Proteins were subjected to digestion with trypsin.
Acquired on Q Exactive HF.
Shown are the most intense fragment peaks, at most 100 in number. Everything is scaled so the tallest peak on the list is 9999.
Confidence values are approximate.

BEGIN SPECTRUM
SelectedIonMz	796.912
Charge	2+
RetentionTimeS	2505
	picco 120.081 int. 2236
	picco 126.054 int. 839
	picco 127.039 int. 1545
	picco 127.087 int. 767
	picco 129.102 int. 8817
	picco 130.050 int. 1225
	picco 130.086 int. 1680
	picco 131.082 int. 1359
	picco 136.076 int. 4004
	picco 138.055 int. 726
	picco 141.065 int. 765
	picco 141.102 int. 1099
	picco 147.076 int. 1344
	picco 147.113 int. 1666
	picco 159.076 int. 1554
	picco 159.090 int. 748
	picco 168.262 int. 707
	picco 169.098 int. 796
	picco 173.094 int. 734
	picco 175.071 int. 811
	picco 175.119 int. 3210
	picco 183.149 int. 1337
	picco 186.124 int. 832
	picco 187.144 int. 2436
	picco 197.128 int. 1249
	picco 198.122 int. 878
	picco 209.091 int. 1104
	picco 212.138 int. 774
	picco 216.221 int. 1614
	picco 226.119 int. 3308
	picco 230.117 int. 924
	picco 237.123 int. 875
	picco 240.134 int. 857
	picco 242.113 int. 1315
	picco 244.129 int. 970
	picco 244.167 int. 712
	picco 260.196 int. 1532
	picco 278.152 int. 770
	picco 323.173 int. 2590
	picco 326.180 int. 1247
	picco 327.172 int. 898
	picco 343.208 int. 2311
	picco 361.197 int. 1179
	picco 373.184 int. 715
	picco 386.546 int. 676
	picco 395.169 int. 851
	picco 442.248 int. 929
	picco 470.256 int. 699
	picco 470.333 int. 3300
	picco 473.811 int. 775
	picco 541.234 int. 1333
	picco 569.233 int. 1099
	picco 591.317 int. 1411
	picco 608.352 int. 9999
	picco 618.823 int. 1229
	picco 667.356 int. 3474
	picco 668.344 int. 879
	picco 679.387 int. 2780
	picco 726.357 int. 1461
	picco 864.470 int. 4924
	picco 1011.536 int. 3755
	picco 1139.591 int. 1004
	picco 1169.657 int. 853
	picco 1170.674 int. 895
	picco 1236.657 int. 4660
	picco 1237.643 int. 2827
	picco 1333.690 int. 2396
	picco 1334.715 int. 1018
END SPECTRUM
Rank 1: SATPPQFGQAPPAPAR, 0.99
PTMs: none
Monoisotopic mass: 1591.8107 Da
Intensity explained: 50%
Cleavages seen: 10 of 15
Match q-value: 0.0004
Cleavage: one end was not made by the enzyme
Order taken from the database: S1-A2, G8-Q9, P11-A13, P14-A15
Assignments:
  608.352 y6
  864.470 y9
  1236.657 y12
  1011.536 y10
  667.356 y13++
  226.119 internal PQ
  175.119 y1
  679.387 y7
  323.173 internal PPQ
  1333.690 y13
  343.208 y3
  120.081 imm. F
  159.076 b2
  591.317 y6-NH3
  131.082 a2
  242.113 b3-H2O
  326.180 y3-NH3
  618.823 y12++
  141.102 internal AP-CO
  1139.591 y11
  198.122 internal PQ-CO
  240.134 internal APA
  169.098 internal AP
  141.065 b2-H2O
  373.184 internal PQF